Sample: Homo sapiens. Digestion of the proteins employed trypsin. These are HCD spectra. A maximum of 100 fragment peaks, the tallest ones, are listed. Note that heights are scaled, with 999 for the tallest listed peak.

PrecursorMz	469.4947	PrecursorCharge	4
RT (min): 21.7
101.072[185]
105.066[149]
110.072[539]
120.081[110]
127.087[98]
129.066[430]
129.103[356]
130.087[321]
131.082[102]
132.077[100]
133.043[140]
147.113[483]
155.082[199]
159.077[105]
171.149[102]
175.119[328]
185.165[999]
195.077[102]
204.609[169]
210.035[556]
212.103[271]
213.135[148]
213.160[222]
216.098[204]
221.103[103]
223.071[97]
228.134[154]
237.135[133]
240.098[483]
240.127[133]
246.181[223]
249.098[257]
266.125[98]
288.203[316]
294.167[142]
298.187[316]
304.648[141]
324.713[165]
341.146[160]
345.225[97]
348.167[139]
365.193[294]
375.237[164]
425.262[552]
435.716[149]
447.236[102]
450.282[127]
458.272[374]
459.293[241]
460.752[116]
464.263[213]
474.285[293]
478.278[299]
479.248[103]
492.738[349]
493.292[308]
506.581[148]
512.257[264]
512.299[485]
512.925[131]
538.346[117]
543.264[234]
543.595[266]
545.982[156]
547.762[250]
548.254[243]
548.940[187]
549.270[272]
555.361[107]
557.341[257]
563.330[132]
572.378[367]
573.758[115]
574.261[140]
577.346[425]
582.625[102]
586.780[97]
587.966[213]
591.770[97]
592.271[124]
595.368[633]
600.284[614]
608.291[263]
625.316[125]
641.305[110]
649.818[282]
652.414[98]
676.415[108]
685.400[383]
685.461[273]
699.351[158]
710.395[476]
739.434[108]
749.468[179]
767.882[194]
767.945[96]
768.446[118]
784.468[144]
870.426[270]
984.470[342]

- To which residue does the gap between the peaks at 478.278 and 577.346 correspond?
  The gap is 99.068, which matches valine (V), residue mass 99.068.

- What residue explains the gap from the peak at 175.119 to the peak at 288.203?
  The separation is 113.084, consistent with leucine or isoleucine (L/I) at residue mass 113.084.

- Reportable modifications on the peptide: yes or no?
  Modified: yes (carbamidomethylation on C10).

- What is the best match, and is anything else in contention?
  1. LVQHVVSQNC[+57.0215]DGLHLR (fairly high, 90%)

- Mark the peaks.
  185.165 -> a2+ | 595.368 -> y5+ | 600.284 -> y10++ | 425.262 -> y3+ | 110.072 -> immonium H | 710.395 -> y6+ | 577.346 -> b5+ | 492.738 -> y8++ | 984.470 -> y8+ | 175.119 -> y1+ | 288.203 -> y2+ | 298.187 -> y5++ | 478.278 -> b4+ | 365.193 -> internal VQH | 649.818 -> y11++ | 870.426 -> y7+ | 512.257 -> y13+++ | 547.762 -> y9-H2O++ | 548.254 -> y9-NH3++ | 213.160 -> b2+ | 464.263 -> internal VQHV | 587.966 -> y15+++ | 767.882 -> y13++ | 101.072 -> immonium Q | 699.351 -> y12++ | 435.716 -> y7++ | 213.135 -> y3++ | 133.043 -> immonium C(cam) | 450.282 -> a4+ | 592.271 -> y10-NH3++ isotope | 538.346 -> y4+ | 641.305 -> y11-NH3++ | 676.415 -> b6+ | 591.770 -> y10-NH3++

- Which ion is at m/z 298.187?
  m/z 298.187 corresponds to y5++, i.e. the last 5 residues (GLHLR), charge 2+.

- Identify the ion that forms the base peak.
  mz=185.165; ion=a2+; description=the first 2 residues (LV), charge 1+, minus CO